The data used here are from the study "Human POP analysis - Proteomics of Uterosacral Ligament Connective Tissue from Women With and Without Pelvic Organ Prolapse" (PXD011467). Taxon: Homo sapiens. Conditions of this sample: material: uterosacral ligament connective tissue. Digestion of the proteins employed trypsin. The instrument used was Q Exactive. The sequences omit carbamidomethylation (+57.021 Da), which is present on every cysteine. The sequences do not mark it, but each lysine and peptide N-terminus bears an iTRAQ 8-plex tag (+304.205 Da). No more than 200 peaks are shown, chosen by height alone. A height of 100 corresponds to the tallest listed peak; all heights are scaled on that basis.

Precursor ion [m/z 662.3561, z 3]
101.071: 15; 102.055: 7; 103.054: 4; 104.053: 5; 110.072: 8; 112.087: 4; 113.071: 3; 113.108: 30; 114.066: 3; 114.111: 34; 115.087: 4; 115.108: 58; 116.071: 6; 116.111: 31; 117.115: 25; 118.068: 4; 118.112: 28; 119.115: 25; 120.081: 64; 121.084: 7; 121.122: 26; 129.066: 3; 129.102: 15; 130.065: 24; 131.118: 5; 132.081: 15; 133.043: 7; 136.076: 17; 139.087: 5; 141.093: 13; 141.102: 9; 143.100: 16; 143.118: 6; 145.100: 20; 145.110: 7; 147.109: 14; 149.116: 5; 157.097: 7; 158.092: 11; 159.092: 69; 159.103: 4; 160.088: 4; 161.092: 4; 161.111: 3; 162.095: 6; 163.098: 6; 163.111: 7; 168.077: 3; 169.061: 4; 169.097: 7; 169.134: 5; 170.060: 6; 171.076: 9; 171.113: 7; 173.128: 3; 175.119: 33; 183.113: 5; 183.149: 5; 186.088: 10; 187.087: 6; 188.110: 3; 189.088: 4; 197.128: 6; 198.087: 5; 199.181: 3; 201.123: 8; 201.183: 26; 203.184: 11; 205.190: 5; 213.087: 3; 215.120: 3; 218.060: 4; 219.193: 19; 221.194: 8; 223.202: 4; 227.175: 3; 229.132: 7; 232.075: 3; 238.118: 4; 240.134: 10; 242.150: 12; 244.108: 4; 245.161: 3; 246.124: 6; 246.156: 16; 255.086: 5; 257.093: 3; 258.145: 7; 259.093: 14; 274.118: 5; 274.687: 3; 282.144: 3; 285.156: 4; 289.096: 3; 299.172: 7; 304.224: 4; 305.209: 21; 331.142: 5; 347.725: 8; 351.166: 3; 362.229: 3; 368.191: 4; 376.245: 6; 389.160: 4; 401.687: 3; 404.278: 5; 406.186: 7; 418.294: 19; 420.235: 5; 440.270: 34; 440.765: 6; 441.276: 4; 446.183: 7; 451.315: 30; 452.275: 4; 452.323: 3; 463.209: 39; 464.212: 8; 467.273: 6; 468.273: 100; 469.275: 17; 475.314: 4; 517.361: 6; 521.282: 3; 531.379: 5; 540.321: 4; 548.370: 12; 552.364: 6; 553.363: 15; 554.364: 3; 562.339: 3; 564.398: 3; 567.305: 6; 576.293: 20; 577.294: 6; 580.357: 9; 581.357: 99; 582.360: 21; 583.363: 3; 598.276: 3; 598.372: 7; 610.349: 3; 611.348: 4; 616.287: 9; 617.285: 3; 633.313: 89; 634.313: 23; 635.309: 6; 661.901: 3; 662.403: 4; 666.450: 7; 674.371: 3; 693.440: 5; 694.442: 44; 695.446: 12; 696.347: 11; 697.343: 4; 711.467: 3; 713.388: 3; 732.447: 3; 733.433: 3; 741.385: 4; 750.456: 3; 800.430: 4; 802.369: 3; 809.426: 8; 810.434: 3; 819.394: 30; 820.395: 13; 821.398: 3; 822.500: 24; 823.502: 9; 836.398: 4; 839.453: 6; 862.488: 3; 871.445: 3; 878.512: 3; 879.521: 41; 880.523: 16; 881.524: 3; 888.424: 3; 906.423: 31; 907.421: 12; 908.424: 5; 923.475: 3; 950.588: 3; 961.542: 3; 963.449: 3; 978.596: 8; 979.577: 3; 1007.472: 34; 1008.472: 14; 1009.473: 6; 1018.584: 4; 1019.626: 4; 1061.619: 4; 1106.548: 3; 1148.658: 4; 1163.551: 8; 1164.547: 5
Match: YILQGVTSWGLGCAR, probability 0.99
PTMs: only the fixed ones | Chemical formula: C82[13C]7H141N24[15N]O24S | Theoretical neutral mass: 1984.0507 Da | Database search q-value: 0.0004 | Observed mass: 1984.046 Da
Fragment ions: 175.119 y1, 246.156 y2, 406.186 y3, 463.209 y4, 576.293 y5, 633.313 y6, 819.394 y7, 906.423 y8, 1007.472 y9, 1106.548 y10, 1163.551 y11, 468.273 b1, 581.357 b2, 694.442 b3, 822.500 b4, 879.521 b5, 978.596 b6, 158.092 y1-17, 229.132 y2-17, 389.160 y3-17, 446.183 y4-17, 616.287 y6-17, 802.369 y7-17, 401.687 y7-17(2+), 888.424 y8-18, 862.488 b5-17, 1061.619 b7-18, 1148.658 b8-18, 553.363 a2, 666.450 a3, 129.102 int. GV-28, 143.118 int. GL-28, 157.097 int. GV, 161.092 int. TS-28, 171.076 int. TS-18, 171.113 int. GL, 173.128 int. VT-28, 183.113 int. VT-18, 186.088 int. QG, 189.088 int. TS, 199.181 int. IL-28, 201.123 int. VT, 218.060 int. GC, 227.175 int. IL, 232.075 int. CA, 240.134 int. GVT-18, 242.150 int. LQ, 244.108 int. WG, 246.124 int. SW-28, 258.145 int. GVT, 274.118 int. SW, 285.156 int. QGV, 289.096 int. GCA, 299.172 int. LQG, 331.142 int. SWG, 101.071 Imm-Q, 112.087 Imm-R-17, 133.043 Imm-C(cam), 136.076 Imm-Y, 159.092 Imm-W, 113.108 reporter ion, 114.111 reporter ion, 115.108 reporter ion, 116.111 reporter ion, 117.115 reporter ion, 118.112 reporter ion, 119.115 reporter ion, 121.122 reporter ion, 464.212 y4+i, 469.275 b1+i, 554.364 a2+i, 577.294 y5+i, 582.360 b2+i, 583.363 b2+2i, 617.285 y6-17+i, 634.313 y6+i, 695.446 b3+i, 820.395 y7+i, 821.398 y7+2i, 823.502 b4+i, 880.523 b5+i, 881.524 b5+2i, 907.421 y8+i, 908.424 y8+2i, 1008.472 y9+i, 1009.473 y9+2i, 1164.547 y11+i